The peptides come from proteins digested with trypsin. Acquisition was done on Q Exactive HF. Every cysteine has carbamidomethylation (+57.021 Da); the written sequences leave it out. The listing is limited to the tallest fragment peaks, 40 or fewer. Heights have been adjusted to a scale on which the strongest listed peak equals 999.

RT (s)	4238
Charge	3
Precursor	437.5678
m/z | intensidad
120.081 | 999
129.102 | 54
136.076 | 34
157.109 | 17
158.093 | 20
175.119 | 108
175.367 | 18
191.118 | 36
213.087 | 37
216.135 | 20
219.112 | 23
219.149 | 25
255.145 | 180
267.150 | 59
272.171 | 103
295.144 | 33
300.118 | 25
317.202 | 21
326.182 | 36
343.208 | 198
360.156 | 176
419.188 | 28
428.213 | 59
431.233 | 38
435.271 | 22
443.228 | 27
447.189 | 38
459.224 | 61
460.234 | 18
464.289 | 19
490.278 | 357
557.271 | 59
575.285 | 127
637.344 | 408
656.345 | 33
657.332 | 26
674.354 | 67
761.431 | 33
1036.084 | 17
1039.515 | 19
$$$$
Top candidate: KAP[Oxidation]DFVFFAPR, 65%
Measured neutral mass: 1309.682 Da
Ion assignments: 120.08 is Imm-F | 637.34 is y5+ | 490.28 is y4+ | 343.21 is y3+ | 255.15 is y2-NH3+ | 575.29 is b5+ | 175.12 is y1+ | 272.17 is y2+ | 674.35 is b6+ | 267.15 is int. FF-CO | 428.21 is b4+ | 557.27 is b5-H2O+ | 447.19 is int. AP[Oxidation]DF | 326.18 is y3-NH3+ | 191.12 is int. FA-CO | 656.35 is b6-H2O+ | 295.14 is int. FF | 300.12 is int. AP[Oxidation]D | 219.11 is int. FA | 158.09 is y1-NH3+ | 1039.52 is b9+ | 157.11 is y1-H2O+